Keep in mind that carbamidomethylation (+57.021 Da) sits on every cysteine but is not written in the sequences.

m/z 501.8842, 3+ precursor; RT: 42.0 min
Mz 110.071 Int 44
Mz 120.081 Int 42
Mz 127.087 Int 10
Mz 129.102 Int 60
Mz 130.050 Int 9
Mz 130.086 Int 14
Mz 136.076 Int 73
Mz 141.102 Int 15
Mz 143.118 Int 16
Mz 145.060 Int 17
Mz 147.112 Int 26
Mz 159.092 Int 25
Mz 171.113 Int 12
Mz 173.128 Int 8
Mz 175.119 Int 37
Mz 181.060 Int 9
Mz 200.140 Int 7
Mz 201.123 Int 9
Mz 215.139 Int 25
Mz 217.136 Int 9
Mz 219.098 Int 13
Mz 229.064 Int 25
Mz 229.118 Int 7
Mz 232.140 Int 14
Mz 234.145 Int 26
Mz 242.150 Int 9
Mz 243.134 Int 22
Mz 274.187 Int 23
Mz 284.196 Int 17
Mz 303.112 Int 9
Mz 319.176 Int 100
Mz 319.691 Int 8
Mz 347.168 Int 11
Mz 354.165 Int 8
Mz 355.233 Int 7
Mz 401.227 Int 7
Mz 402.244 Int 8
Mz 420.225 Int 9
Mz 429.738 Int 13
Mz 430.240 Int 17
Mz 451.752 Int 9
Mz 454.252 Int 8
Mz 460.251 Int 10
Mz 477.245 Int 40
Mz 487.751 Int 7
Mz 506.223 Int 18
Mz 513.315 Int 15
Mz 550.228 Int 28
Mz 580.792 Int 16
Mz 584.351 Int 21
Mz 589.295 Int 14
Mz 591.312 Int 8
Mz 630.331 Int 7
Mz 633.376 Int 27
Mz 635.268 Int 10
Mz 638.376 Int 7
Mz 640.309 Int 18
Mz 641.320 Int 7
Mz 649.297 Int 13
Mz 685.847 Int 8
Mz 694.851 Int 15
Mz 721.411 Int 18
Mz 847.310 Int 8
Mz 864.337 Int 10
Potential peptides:
#1 KN[Deamidated]DFENDYGWSK | 0.95
Molecular formula: C67H90N16O24; Theoretical neutral mass: 1502.6314 Da; Bond coverage: 7 of 11; Observed mass: 1502.631 Da; Stretches of unproven order: K1-F4, N6-D7
Peak labels:
Mz 110.071 Int 44 "?"
Mz 120.081 Int 42 "imm. F"
Mz 127.087 Int 10 "?"
Mz 129.102 Int 60 "y1-H2O"
Mz 130.050 Int 9 "?"
Mz 130.086 Int 14 "y1-NH3"
Mz 136.076 Int 73 "imm. Y"
Mz 141.102 Int 15 "?"
Mz 143.118 Int 16 "?"
Mz 145.060 Int 17 "?"
Mz 147.112 Int 26 "y1"
Mz 159.092 Int 25 "imm. W"
Mz 171.113 Int 12 "?"
Mz 173.128 Int 8 "?"
Mz 175.119 Int 37 "?"
Mz 181.060 Int 9 "?"
Mz 200.140 Int 7 "?"
Mz 201.123 Int 9 "?"
Mz 215.139 Int 25 "?"
Mz 217.136 Int 9 "?"
Mz 219.098 Int 13 "?"
Mz 229.064 Int 25 "?"
Mz 229.118 Int 7 "?"
Mz 232.140 Int 14 "?"
Mz 234.145 Int 26 "y2"
Mz 242.150 Int 9 "?"
Mz 243.134 Int 22 "?"
Mz 274.187 Int 23 "?"
Mz 284.196 Int 17 "?"
Mz 303.112 Int 9 "?"
Mz 319.176 Int 100 "?"
Mz 319.691 Int 8 "?"
Mz 347.168 Int 11 "?"
Mz 354.165 Int 8 "?"
Mz 355.233 Int 7 "?"
Mz 401.227 Int 7 "?"
Mz 402.244 Int 8 "?"
Mz 420.225 Int 9 "y3"
Mz 429.738 Int 13 "?"
Mz 430.240 Int 17 "?"
Mz 451.752 Int 9 "?"
Mz 454.252 Int 8 "?"
Mz 460.251 Int 10 "?"
Mz 477.245 Int 40 "y4"
Mz 487.751 Int 7 "?"
Mz 506.223 Int 18 "b4"
Mz 513.315 Int 15 "?"
Mz 550.228 Int 28 "?"
Mz 580.792 Int 16 "?"
Mz 584.351 Int 21 "?"
Mz 589.295 Int 14 "?"
Mz 591.312 Int 8 "?"
Mz 630.331 Int 7 "?"
Mz 633.376 Int 27 "?"
Mz 635.268 Int 10 "b5"
Mz 638.376 Int 7 "?"
Mz 640.309 Int 18 "y5"
Mz 641.320 Int 7 "?"
Mz 649.297 Int 13 "?"
Mz 685.847 Int 8 "?"
Mz 694.851 Int 15 "?"
Mz 721.411 Int 18 "?"
Mz 847.310 Int 8 "b7-NH3"
Mz 864.337 Int 10 "b7"

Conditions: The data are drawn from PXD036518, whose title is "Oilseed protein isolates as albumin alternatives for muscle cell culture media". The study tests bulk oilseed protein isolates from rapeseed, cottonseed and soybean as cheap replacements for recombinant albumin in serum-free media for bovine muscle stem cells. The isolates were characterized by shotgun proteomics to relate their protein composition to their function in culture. Experimental condition: organism: Brassica napus; material: rapeseed protein isolate; extract: alkaline extraction, acid precipitation, soluble at pH 7.2, ultrafiltration 3 kDa. The proteins underwent trypsin digestion. MS instrument: Orbitrap Exploris 480 | fragmentation: HCD.